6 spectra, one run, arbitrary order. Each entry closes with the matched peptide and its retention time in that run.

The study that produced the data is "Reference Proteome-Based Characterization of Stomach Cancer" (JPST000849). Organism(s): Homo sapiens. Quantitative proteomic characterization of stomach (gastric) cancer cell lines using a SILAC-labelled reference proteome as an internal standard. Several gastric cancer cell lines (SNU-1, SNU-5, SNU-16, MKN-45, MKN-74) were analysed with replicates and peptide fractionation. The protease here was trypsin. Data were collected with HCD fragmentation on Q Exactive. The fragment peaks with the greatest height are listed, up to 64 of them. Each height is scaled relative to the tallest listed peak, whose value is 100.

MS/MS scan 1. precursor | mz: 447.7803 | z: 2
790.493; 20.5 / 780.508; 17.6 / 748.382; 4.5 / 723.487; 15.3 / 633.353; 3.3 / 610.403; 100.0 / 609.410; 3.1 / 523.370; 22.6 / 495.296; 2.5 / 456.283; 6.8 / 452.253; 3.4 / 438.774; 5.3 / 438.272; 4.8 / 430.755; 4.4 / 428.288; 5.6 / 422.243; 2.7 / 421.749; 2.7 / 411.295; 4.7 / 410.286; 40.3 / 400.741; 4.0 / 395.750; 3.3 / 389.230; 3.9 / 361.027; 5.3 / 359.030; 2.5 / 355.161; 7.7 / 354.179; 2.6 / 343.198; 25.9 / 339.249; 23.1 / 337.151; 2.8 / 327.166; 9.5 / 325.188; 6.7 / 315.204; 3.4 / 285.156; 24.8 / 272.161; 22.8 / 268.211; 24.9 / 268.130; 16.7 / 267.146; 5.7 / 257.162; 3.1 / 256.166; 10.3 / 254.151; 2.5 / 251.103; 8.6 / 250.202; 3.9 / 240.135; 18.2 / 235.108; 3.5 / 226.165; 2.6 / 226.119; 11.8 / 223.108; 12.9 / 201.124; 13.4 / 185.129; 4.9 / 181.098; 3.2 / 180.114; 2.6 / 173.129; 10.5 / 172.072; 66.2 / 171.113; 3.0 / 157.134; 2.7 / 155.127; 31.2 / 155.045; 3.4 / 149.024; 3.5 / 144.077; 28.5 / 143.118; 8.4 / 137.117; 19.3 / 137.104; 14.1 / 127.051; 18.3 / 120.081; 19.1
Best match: NGLSLAALK(+8.01), almost certain
Peak labels: 610.40 y6, 172.07 b2, 410.29 y4, 155.13 y1, 144.08 a2, 343.20 internal SLAA, 268.21 y2, 285.16 b3, 339.25 y3, 272.16 internal SLA, 523.37 y5, 137.12 y1-18, 780.51 y8, 268.13 b3-17, 723.49 y7, 201.12 internal LS, 173.13 internal LS-28, 256.17 internal LAA, 143.12 internal GL-28, 355.16 b4-17, 267.15 b3-18, 438.77 p-18^2, 185.13 internal LA, 250.20 y2-18, 155.05 b2-17, 257.16 a3, 171.11 internal GL, 157.13 internal LA-28, 354.18 b4-18, 254.15 internal SLA-18
tR = 66.0 min

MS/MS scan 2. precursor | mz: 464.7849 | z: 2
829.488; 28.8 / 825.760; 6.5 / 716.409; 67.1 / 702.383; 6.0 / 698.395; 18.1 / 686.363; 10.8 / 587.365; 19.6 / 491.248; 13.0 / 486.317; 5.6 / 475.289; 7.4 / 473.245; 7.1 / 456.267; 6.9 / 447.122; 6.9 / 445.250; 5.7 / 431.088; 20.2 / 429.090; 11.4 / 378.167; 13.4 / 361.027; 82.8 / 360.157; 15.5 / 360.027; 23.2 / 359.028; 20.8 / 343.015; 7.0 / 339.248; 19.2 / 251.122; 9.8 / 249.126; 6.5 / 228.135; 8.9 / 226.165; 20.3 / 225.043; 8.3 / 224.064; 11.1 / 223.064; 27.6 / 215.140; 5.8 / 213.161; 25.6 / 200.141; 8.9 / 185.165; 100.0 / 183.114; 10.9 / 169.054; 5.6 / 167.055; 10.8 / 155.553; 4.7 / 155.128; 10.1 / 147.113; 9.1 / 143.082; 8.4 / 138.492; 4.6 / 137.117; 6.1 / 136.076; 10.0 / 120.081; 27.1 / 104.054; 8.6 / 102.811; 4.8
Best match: VLETFLAK(+8.01), almost certain
Peak labels: 185.17 a2, 716.41 y6, 829.49 y7, 120.08 imm(F), 213.16 b2, 226.17 y2, 587.37 y5, 339.25 y3, 698.40 y6-18, 360.16 internal ETF-18, 378.17 internal ETF, 491.25 internal LETF, 155.13 y1, 456.27 p-17^2, 249.13 internal TF, 137.12 y1-18, 486.32 y4
tR = 63.2 min

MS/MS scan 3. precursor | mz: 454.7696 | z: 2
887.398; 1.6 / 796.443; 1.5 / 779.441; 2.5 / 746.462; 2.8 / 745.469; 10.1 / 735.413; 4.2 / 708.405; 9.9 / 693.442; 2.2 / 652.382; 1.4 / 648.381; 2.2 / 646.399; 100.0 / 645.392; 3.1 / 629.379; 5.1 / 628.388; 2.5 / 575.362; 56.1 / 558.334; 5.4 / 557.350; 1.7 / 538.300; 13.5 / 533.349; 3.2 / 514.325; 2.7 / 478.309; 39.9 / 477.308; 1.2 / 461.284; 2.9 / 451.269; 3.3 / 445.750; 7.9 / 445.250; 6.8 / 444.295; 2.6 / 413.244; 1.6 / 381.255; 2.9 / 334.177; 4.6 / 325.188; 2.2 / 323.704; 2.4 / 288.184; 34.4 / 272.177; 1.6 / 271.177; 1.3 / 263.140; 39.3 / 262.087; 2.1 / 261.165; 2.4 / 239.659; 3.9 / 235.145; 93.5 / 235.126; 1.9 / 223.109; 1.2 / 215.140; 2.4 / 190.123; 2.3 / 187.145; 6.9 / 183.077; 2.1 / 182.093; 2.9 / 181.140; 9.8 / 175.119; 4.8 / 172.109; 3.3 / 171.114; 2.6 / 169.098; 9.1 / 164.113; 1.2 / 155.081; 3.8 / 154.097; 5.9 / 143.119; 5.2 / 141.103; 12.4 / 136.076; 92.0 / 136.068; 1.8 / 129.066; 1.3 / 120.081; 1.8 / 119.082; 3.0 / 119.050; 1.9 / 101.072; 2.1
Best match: YVAPPSLR(+6.02), almost certain
Peak labels: 646.40 y6, 235.15 a2, 136.08 imm(Y), 575.36 y5, 478.31 y4, 263.14 b2, 288.18 y5^2, 141.10 internal AP-28, 745.47 y7, 181.14 y1, 169.10 internal AP, 558.33 y5-17, 143.12 internal VA-28, 629.38 y6-17, 334.18 b3, 239.66 y4^2, 461.28 y4-17, 381.26 y3, 171.11 internal VA, 628.39 y6-18, 323.70 y6^2, 557.35 y5-18, 164.11 y1-17
tR = 40.5 min

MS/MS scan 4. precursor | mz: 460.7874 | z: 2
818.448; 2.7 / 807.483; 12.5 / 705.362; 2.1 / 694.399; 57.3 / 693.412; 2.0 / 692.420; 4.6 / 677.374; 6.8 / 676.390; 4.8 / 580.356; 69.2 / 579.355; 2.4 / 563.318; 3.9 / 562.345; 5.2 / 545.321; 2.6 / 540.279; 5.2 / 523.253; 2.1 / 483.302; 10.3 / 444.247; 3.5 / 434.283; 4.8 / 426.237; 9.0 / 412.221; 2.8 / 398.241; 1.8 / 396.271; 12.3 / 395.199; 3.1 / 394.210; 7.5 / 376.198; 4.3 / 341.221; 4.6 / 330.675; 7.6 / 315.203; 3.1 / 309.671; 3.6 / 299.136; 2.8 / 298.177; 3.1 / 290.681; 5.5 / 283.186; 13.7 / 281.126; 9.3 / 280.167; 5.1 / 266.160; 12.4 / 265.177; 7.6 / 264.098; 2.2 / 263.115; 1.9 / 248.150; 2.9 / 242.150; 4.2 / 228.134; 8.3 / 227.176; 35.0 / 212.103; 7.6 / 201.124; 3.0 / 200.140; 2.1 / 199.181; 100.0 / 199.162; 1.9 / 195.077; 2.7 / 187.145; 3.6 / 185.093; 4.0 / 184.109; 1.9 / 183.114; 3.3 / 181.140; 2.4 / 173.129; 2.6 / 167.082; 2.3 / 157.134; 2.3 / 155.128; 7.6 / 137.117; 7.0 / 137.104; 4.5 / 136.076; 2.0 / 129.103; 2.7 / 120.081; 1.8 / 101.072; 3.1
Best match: LLNPSLQK(+8.01), almost certain
Peak labels: 199.18 a2, 580.36 y5, 694.40 y6, 227.18 b2, 283.19 y2, 807.48 y7, 266.16 y2-17, 396.27 y3, 483.30 y4, 281.13 internal NPS-18, 426.24 internal PSLQ, 228.13 internal LN, 155.13 y1, 212.10 internal NP, 265.18 y2-18, 137.12 y1-18, 677.37 y6-17, 290.68 y5^2, 562.35 y5-18, 280.17 internal PSL-18, 676.39 y6-18, 341.22 b3, 242.15 internal LQ, 185.09 internal PS, 183.11 internal SL-18, 101.07 imm(Q), 298.18 internal PSL, 201.12 internal SL, 412.22 internal LNPS, 299.14 internal NPS, 173.13 internal SL-28, 167.08 internal PS-18, 200.14 internal LN-28, 184.11 internal NP-28
tR = 34.4 min

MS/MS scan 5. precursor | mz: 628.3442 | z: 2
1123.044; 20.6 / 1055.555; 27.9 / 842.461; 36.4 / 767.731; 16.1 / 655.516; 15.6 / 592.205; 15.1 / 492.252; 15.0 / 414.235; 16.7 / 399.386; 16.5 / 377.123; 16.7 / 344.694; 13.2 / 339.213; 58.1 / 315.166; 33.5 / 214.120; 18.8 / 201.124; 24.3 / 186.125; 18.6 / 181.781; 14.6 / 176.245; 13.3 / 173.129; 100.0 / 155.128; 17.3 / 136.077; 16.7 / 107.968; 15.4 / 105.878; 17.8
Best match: TVNVVQFEPSK(+8.01), almost certain
Peak labels: 173.13 a2, 339.21 y3, 842.46 y7, 315.17 b3, 1055.56 y9, 201.12 b2, 214.12 internal VN, 186.13 internal VN-28, 155.13 y1, 414.24 b4
tR = 60.5 min

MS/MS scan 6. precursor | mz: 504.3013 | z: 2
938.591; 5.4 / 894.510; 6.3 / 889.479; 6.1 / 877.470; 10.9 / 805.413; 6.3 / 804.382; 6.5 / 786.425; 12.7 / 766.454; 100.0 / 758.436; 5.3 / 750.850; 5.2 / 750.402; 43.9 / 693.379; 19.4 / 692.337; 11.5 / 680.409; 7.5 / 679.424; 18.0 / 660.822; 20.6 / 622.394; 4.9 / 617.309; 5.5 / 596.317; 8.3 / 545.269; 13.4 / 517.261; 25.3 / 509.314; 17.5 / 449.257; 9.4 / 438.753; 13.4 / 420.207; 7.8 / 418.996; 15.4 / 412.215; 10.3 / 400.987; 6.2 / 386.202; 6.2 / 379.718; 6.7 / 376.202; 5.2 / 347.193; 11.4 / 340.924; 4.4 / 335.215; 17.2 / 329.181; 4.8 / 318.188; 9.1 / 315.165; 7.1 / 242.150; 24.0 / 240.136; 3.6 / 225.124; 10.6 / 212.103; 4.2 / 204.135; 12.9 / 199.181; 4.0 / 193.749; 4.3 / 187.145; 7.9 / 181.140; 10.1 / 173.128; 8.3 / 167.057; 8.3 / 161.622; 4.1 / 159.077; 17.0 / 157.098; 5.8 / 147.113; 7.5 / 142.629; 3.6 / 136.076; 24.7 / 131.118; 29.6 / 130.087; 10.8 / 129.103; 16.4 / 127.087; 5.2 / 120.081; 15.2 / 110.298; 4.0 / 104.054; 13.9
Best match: IQSGLGALSR(+6.02), almost certain
Peak labels: 766.45 y8, 242.15 b2, 679.42 y7, 509.31 y5, 438.75 y9-18^2, 225.12 b2-17, 181.14 y1, 315.17 internal SGLG, 894.51 y9, 386.20 b4, 622.39 y6, 329.18 b3
tR = 43.1 min